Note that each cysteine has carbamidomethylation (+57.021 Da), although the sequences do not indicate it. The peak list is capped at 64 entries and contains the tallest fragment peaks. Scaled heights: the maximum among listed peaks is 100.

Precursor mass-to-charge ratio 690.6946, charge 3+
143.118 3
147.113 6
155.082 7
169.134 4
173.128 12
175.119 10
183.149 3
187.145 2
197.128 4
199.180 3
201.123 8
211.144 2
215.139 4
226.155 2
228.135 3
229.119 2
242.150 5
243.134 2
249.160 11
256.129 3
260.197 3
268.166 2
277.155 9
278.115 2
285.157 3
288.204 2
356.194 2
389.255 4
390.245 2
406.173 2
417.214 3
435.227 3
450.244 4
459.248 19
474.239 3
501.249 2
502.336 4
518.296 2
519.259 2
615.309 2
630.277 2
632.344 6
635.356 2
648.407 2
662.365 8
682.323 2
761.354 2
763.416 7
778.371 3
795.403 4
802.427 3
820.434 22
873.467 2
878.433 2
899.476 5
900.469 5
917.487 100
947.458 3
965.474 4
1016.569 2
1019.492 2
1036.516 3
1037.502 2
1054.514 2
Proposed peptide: LYIQNYTSAVPGTCLTIR, probability 0.99
Formula: C92H148N24O28S | Backbone bonds with an ion: 14 of 17 | From protein: Sorting nexin-27 (SNX27, Q96L92) | Order taken from the database: L1-Y2, T7-A9
Peak annotations:
155.08 internal PG
169.13 internal VP-CO
175.12 y1
187.15 internal LT-CO
197.13 internal VP
215.14 internal LT
242.15 internal IQ
249.16 a2
256.13 internal PGT
268.17 internal AVP
277.16 b2
278.12 internal NY
288.20 y2
356.19 internal IQN
389.26 y3
390.25 b3
406.17 internal QNY
450.24 y8-H2O^2+
459.25 y8^2+
502.34 y4
518.30 b4
519.26 internal YIQN
615.31 b5-NH3
632.34 b5
662.37 y5
763.42 y6
778.37 b6-NH3
795.40 b6
802.43 y7-H2O
820.43 y7
878.43 b7-H2O
899.48 y8-H2O
900.47 y8-NH3
917.49 y8
965.47 b8-H2O
1016.57 y9
1036.52 b9-H2O
1037.50 b9-NH3
1054.51 b9

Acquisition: The sample under study is from Homo sapiens. Conditions of this sample: material: cell line; strain: OVKATE. The proteins were cleaved with trypsin. Peptides were fragmented with HCD.